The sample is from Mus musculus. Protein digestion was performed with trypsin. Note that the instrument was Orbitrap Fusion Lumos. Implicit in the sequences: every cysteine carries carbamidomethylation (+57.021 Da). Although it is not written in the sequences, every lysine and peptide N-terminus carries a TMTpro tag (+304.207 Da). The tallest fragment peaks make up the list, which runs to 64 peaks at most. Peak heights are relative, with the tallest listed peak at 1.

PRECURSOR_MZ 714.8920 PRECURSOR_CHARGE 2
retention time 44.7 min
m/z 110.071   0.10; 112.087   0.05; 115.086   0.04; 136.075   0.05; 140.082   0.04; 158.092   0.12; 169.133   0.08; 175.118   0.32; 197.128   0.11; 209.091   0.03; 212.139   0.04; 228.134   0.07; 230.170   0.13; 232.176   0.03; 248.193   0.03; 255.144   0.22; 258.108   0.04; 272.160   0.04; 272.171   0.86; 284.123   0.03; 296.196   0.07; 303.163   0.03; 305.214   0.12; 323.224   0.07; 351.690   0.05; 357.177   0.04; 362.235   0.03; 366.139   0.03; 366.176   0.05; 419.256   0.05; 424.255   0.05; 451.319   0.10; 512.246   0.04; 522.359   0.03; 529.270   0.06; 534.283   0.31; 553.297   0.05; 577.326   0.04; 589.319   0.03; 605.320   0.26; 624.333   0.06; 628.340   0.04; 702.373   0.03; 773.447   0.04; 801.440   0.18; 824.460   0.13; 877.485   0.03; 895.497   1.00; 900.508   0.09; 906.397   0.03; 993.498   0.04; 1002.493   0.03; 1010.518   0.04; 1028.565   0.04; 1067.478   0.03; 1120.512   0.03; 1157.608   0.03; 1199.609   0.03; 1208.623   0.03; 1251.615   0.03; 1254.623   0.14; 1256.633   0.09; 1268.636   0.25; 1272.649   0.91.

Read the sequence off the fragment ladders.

The precursor ion (m/z 714.8920, charge 2+) has a neutral mass of 1427.769 Da.

Beginning at water plus a proton (19.018), read the y ions from the C-terminus:
y1 175.118: +156.100 = R
y2 272.171: +97.053 = P
y4 529.270: +257.099 = a gap that could be A + W, or C(+57.02) + P, or E + Q
y5 628.340: +99.070 = V
y7 824.460: +196.120 = a gap that could be P + V
y8 895.497: +71.037 = A
y9 1010.518: +115.021 = D
Step from the final y ion to the whole peptide (MH+): 418.26 = N with the terminal +304.21

Series: b; read from: N-terminus; start: a proton (1.007):
b1 419.256: +418.249 = N with the terminal +304.21
b2 534.283: +115.027 = D
b3 605.320: +71.037 = A
b4 702.373: +97.053 = P
b5 801.440: +99.067 = V
b6 900.508: +99.068 = V
b7 1028.565: +128.057 = Q
b8 1157.608: +129.043 = E
What is left from the last b ion to MH+ less water: 253.16 = a gap that could be P + R

Match = NDAPVVQEPR, mass (calc.) = 1427.769 Da.

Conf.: firm, 99%
Peak labels:
ion	m/z
Imm-R-NH3	112.087
y1-NH3+	158.092
int. PV-CO	169.133
y1+	175.118
int. PV	197.128
int. VQ	228.134
y2-NH3+	255.144
int. QE	258.108
y2+	272.171
int. DAP	284.123
int. PVV	296.196
tag ion	305.214
int. VQE	357.177
b1+	419.256
int. PVVQ	424.255
y4-NH3+	512.246
y4+	529.270
b2+	534.283
int. PVVQE	553.297
a3+	577.326
b3+	605.320
y5+	628.340
b4+	702.373
a5+	773.447
b5+	801.440
y7+	824.460
y8-H2O+	877.485
y8+	895.497
b6+	900.508
y9-NH3+	993.498
y9+	1010.518
b7+	1028.565
b8+	1157.608